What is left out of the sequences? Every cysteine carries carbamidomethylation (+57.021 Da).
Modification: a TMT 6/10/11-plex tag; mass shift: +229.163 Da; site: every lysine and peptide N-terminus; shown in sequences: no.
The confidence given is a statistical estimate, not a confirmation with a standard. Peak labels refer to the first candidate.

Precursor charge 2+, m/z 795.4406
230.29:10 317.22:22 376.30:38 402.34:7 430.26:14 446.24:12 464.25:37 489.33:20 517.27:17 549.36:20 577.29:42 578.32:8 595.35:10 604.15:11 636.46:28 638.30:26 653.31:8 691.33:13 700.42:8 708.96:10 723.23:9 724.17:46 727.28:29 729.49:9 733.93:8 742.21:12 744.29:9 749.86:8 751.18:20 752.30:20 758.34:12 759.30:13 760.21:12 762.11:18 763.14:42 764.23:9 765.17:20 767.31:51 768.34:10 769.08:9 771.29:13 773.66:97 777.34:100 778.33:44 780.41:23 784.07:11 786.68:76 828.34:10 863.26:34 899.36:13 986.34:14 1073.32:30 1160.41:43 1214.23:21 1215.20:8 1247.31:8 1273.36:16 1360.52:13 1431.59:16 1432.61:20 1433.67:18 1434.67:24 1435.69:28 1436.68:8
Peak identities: 317.22: b(1), 402.34: a(2), 430.26: b(2) or y(4), 489.33: a(3), 517.27: b(3) or y(5), 604.15: b(4), 691.33: b(5), 727.28: y(7), 744.29: b(6)-H2O, 762.11: b(6), 786.68: precursor-H2O++, 828.34: y(8), 863.26: b(7), 899.36: y(9), 986.34: y(10), 1073.32: y(11), 1160.41: y(12), 1247.31: b(11), 1273.36: y(13)
Peptide call: SLSSSATPLSSPAR [secure]
Mods: only the fixed ones
Formula: C64[13C]4H117N18[15N]O24
Theoretical neutral mass: 1588.8623 Da
Share of listed intensity explained: 29%
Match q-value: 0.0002
From protein: Proline-rich protein 36 (PRR36, Q9H6K5)
Neutral mass: 1588.867 Da
Residues whose order the peaks leave open: P8-S11, P12-R14

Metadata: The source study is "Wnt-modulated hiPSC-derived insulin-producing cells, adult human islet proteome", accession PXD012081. Sample organism: Homo sapiens. The proteins underwent trypsin digestion. Spectra were recorded on Orbitrap Fusion using CID fragmentation. MS2 resolution: low (0.5 m/z tolerance).